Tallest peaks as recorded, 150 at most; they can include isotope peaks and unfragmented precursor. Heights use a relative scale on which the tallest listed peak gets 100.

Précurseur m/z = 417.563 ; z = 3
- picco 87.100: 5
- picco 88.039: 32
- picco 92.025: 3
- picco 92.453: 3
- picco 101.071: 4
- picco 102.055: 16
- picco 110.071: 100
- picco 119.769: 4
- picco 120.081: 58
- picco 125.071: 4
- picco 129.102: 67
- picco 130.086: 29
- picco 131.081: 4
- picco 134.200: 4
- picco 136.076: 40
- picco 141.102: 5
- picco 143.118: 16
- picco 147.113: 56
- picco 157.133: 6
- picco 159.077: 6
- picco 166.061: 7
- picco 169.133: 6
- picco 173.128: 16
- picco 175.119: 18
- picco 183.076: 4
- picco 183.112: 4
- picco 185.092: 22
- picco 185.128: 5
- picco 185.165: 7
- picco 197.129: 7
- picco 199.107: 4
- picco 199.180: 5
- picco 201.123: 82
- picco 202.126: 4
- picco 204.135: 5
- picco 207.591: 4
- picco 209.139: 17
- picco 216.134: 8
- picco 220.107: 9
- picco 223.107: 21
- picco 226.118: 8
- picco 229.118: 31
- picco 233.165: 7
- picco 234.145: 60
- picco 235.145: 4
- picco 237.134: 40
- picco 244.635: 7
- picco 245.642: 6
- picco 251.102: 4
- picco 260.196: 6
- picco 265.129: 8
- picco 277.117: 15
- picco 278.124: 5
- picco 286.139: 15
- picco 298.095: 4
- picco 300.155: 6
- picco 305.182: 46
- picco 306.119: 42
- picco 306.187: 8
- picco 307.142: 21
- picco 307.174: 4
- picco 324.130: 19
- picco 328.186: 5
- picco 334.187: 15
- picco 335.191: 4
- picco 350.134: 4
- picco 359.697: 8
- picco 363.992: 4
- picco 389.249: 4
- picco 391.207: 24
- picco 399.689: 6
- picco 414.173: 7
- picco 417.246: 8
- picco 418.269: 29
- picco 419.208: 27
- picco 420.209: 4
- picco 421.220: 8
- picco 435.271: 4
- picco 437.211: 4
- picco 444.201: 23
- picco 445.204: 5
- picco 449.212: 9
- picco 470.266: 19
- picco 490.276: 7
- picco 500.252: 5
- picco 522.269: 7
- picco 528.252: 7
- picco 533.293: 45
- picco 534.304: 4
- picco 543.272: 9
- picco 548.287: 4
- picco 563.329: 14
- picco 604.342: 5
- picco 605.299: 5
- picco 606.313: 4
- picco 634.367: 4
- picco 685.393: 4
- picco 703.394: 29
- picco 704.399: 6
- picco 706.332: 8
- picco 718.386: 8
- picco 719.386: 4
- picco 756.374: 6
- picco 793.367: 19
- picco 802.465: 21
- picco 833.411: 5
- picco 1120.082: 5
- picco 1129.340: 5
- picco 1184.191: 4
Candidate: DPVHVGIDLASK
Confidence: 99%
Mods: none
Matched intensity: 55%
Protein match: EPS8 (MEDL_2286, A0A8S3PSI6)
Observed mass: 1249.667 Da
Peak labels:
88.04,a1
110.07,imm(H)
129.10,y1-H2O
130.09,y1-NH3
131.08,internal-AS-CO
147.11,y1
157.13,internal-LA-CO
159.08,internal-AS
169.13,internal-PV-CO
185.09,a2
185.13,internal-LA
197.13,internal-PV
201.12,y4-NH3(2+)
209.14,internal-VH-CO
216.13,y2-H2O
229.12,internal-ID
234.15,y2
237.13,internal-VH
286.14,internal-GID
300.16,internal-DLA
305.18,y3
306.19,y3 iso1
334.19,internal-PVH
335.19,internal-PVH iso1
359.70,b7(2+)
421.22,a4
449.21,b4
470.27,y9(2+)
490.28,internal-PVHVG
533.29,y5
548.29,b5
605.30,b6
685.39,y7-H2O
703.39,y7
704.40,y7 iso1
718.39,b7
719.39,b7 iso1
802.47,y8
833.41,b8

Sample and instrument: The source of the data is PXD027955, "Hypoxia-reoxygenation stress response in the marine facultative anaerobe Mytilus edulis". The sample was prepared from Mytilus edulis. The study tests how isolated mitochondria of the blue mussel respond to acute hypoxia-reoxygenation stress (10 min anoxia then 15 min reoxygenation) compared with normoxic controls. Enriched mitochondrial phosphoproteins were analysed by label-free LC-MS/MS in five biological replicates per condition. Conditions of this sample: material: digestive gland mitochondria; extract: phosphoprotein enrichment; treatment: normoxic control. Digestion protease: trypsin. The instrument used was Q Exactive.